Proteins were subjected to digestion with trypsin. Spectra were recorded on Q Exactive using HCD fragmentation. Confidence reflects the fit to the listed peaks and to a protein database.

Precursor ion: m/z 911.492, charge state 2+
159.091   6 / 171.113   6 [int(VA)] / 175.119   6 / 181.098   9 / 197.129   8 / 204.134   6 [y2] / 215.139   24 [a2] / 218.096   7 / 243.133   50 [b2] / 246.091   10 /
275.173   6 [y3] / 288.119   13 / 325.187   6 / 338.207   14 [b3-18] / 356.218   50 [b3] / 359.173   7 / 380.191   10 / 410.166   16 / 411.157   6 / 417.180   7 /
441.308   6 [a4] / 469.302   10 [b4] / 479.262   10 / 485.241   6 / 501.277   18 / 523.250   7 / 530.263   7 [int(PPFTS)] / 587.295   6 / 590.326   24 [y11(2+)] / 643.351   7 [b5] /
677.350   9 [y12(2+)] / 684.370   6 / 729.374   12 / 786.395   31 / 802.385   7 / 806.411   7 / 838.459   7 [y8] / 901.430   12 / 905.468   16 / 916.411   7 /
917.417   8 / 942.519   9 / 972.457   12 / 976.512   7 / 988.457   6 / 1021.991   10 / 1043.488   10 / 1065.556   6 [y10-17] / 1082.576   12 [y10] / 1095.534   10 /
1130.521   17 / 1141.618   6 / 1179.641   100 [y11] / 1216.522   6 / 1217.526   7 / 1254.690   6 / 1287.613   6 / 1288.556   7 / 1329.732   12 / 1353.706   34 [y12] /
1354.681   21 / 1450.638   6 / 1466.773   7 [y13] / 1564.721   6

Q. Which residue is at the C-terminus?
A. Lysine [K].

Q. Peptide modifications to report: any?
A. Modified: yes (propionamide on C5).

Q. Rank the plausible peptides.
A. EILIC(pam)PPFTSLYVAGK (0.90)

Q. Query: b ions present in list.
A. b2, b3, b4 and b5.

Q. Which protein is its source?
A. Triosephosphate isomerase (tpiA, O66686), residues 36 to 51.